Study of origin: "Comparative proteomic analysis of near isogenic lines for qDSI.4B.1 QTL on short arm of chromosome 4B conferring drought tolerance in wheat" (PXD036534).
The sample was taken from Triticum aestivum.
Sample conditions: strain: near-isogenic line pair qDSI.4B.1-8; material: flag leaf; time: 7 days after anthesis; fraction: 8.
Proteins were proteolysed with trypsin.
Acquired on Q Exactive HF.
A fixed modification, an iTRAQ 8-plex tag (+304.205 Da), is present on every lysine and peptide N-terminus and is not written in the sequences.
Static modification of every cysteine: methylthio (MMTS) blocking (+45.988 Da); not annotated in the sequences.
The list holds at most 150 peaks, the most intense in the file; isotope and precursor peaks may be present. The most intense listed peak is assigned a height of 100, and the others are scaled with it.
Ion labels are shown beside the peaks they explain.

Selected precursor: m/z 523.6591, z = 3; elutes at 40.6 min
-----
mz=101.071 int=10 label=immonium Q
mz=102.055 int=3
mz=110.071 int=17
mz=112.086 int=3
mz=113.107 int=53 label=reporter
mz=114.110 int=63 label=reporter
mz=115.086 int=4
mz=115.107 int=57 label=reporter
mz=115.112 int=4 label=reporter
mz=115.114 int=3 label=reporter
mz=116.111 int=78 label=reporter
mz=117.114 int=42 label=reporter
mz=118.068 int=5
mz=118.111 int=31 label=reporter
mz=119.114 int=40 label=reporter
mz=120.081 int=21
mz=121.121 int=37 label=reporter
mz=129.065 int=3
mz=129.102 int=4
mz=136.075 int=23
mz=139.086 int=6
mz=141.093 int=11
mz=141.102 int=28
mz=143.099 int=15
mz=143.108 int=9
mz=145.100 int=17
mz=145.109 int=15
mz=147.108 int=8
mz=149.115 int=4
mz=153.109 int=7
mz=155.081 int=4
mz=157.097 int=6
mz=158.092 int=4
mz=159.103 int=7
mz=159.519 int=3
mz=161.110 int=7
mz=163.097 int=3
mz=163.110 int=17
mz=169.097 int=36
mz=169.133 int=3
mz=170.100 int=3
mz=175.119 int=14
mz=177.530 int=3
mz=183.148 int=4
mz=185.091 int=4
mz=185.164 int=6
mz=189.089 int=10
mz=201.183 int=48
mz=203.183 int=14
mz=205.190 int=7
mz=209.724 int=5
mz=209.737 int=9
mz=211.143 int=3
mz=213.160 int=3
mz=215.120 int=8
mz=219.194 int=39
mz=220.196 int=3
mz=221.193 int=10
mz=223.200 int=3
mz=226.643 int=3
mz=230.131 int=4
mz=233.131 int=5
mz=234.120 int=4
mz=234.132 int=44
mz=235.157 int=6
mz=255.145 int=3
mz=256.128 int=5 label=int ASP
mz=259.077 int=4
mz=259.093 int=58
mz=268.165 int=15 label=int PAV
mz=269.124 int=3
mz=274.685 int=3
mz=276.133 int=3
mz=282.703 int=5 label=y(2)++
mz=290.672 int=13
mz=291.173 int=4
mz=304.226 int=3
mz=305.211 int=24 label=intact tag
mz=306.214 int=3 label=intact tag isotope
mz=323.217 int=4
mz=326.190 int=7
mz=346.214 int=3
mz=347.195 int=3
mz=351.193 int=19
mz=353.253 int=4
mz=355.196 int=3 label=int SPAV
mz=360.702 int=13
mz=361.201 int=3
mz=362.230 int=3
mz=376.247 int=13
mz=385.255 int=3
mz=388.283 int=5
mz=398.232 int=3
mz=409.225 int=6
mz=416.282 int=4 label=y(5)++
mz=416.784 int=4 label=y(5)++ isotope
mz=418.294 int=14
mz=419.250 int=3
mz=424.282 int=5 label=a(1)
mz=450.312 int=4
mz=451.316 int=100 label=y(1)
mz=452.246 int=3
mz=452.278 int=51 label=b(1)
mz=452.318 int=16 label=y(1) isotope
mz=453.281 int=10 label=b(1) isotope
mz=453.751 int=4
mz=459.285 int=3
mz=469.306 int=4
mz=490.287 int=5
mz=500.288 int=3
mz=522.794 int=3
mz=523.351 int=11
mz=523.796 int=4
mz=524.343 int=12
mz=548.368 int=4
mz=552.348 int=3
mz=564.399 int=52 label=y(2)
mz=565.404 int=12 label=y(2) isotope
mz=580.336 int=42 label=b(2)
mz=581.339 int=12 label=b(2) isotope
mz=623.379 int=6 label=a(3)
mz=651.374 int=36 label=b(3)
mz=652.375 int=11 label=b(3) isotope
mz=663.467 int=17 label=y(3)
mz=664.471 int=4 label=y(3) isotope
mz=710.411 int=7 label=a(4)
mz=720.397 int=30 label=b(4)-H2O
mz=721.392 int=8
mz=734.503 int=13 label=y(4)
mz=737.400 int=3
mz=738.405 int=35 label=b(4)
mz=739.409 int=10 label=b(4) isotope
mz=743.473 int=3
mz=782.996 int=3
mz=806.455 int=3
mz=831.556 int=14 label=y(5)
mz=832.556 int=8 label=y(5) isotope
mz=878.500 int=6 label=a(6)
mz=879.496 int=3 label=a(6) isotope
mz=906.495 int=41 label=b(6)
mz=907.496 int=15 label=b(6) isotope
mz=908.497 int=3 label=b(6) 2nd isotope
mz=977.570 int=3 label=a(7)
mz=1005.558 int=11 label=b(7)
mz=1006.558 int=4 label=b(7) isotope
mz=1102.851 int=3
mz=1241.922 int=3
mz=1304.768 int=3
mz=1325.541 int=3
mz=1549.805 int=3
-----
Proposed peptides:
1. FQASPAVIK, 0.99
Elemental formula: C59[13C]14H121N17[15N]2O18
Share of listed intensity explained: 55%
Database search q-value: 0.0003
Measured neutral mass: 1567.955 Da
Order not fixed by the main ion series: none